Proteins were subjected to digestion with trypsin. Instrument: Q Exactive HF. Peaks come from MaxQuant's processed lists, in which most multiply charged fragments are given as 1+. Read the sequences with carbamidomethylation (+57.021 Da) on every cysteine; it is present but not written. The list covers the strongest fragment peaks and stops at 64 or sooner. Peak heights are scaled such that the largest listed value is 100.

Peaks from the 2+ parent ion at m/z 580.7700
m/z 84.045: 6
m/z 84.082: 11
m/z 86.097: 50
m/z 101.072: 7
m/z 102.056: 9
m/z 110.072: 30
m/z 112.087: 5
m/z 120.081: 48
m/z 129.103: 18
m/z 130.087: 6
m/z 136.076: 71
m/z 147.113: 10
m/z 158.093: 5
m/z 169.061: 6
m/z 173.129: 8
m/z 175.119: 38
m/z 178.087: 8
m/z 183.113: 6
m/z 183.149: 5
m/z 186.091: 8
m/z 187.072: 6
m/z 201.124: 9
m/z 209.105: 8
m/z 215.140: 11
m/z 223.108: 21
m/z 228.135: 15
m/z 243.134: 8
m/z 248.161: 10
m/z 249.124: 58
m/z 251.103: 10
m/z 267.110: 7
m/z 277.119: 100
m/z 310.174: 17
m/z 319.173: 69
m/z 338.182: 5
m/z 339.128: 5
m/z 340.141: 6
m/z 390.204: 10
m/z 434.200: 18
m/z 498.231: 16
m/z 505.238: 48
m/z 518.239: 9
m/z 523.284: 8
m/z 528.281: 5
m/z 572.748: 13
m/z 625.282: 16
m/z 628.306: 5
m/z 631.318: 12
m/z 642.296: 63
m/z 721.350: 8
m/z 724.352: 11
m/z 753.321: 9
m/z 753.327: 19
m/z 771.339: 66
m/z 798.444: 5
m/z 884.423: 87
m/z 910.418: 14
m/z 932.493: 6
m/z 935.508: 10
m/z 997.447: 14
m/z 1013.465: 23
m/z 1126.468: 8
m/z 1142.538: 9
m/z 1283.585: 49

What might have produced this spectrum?
FEIEHADGSR (prob. 0.99)

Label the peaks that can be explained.
Imm-E-18 = 84.05, Imm-L/I = 86.10, Imm-E = 102.06, Imm-H = 110.07, Imm-R-17 = 112.09, Imm-F = 120.08, y1-17 = 158.09, y1 = 175.12, int(AD) = 187.07, int(HA) = 209.11, int(EI-28) = 215.14, int(EI) = 243.13, a2 = 249.12, int(EH) = 267.11, b2 = 277.12, y3 = 319.17, b3 = 390.20, y4 = 434.20, y9-18^2 = 498.23, y5 = 505.24, y6 = 642.30, y7-18 = 753.33, y7 = 771.34, y8 = 884.42, y9 = 1013.47

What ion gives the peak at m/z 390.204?
That peak, m/z 390.204, is b3: the first 3 residues (FEI), charge 1+.

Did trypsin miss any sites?
None were missed.